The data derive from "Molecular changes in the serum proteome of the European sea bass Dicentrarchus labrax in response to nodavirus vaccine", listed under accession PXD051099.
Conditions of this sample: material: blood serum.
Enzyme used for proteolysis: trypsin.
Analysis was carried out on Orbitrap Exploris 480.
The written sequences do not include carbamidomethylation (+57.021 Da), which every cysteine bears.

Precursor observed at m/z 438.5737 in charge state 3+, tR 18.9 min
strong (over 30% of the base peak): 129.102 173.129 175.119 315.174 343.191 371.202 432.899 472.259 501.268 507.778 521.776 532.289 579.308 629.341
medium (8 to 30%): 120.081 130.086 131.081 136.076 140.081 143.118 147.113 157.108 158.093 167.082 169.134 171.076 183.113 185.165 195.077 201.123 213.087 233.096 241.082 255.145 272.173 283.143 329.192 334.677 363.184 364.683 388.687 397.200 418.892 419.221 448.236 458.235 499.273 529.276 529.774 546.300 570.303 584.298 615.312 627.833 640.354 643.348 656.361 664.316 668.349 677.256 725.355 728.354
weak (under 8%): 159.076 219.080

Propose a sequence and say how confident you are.
RVDSARPPYPR
Reliability: 99%
Alternatives: nothing close

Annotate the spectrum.
b2-NH3^2+ (120.081) | int(SA-CO) (131.081) | imm(Y) (136.076) | y1-H2O (157.108) | y1-NH3 (158.093) | int(SA) (159.076) | y1 (175.119) | y2-NH3 (255.145) | y2 (272.173) | y5^2+ (315.174) | b6-NH3^2+ (334.677) | b6^2+ (343.191) | b3 (371.202) | precursor-NH3^3+ (432.899) | b4 (458.235) | y8^2+ (472.259) | b9^2+ (521.776) | b5 (529.276) | y9^2+ (529.774) | y4 (532.289) | b10^2+ (570.303) | y10^2+ (579.308) | y5 (629.341) | b6-NH3 (668.349)

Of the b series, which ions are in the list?
b3, b4, b5, b6, b9 and b10.

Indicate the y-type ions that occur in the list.
y1, y2, y4, y5, y8, y9 and y10.

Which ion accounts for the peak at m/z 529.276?
It is b5 at m/z 529.276: the first 5 residues (RVDSA), charge 1+.